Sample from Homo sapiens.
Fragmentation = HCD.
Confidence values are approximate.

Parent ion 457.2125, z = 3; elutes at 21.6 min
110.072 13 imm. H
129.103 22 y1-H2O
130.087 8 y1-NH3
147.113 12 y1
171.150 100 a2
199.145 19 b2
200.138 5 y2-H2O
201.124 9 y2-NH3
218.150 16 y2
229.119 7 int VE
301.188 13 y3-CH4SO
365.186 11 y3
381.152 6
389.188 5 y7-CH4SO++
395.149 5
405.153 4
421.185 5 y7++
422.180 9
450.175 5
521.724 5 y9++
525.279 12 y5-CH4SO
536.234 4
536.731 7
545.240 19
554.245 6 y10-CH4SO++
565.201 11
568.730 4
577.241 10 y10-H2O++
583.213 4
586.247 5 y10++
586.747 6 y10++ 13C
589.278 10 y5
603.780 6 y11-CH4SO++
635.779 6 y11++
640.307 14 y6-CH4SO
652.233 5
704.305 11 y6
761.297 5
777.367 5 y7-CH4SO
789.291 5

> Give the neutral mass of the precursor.
Neutral mass = 3 × (m/z − 1.00728) = 1368.616 Da.

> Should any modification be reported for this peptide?
Yes. Reportable: oxidation on M10.

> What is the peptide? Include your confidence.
{"VVESNHDSHM[Oxidation]AK": 0.99}

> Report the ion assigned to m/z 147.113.
The ion observed at m/z 147.113 is y1. It represents the last residue (K), charge 1+.

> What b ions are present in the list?
b2.

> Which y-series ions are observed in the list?
y1, y2, y3, y5, y6, y7, y9, y10 and y11.

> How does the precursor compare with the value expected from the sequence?
Theory gives m/z 457.2103; the error is then +4.7 ppm.